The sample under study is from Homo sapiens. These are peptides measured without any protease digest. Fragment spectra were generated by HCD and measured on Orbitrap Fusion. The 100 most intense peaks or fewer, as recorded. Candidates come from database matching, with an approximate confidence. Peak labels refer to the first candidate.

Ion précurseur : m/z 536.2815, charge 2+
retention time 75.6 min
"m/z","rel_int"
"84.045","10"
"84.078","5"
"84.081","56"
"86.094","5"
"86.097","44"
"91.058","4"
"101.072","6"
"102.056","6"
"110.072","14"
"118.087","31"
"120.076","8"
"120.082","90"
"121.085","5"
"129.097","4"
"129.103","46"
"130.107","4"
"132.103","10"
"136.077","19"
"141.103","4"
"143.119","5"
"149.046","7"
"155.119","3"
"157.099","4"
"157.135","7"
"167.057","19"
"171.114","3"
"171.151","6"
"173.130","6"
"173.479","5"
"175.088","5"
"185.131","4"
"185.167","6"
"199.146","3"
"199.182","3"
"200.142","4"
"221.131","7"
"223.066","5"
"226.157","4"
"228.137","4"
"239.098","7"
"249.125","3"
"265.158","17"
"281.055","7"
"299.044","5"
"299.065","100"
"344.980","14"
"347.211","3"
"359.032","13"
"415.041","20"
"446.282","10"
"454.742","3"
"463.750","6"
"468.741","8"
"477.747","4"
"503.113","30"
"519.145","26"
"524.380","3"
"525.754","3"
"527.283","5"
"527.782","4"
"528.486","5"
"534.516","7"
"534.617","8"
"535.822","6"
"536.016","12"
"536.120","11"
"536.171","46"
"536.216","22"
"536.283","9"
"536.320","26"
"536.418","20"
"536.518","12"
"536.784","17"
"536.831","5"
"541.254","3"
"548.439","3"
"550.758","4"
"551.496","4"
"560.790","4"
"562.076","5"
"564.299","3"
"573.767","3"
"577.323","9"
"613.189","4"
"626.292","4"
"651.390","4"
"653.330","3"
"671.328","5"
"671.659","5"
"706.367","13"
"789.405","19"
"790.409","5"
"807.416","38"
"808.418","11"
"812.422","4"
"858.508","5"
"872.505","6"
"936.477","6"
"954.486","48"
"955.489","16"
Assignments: 118.087 = y1 +V, 265.158 = y2 +F, 626.292 = y5 +MET, 200.142 = b2 +KA, 347.211 = b3 +F, 446.282 = b4 +V, 577.323 = b5 +M, 706.367 = b6 +E, 807.416 = b7 +T, 954.486 = b8 +F, 477.747 = b8²⁺, 789.405 = b7-H2O, 936.477 = b8-H2O, 468.741 = b8-H2O²⁺, 527.283 = precursor-H2O²⁺, 536.283 = precursor²⁺, 84.045 = E-H2O immonium, 84.081 = K-NH3 immonium, 102.056 = E immonium, 120.082 = F immonium, 121.085 = F immonium M+1, 527.782 = precursor-H2O²⁺ M+1, 790.409 = b7-H2O M+1, 808.418 = b7 M+1, 955.489 = b8 M+1
Possible sequences:
1. KAFVMETFV (confident)
PTMs: none
Theoretical neutral mass: 1070.5471 Da
Mass error: +1.3 ppm
Matched intensity: 35%
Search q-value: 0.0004
Protein: BOS complex subunit TMEM147 (TMEM147, Q9BVK8)
Position in protein: 179-187
Residues the ladder does not order: K1-A2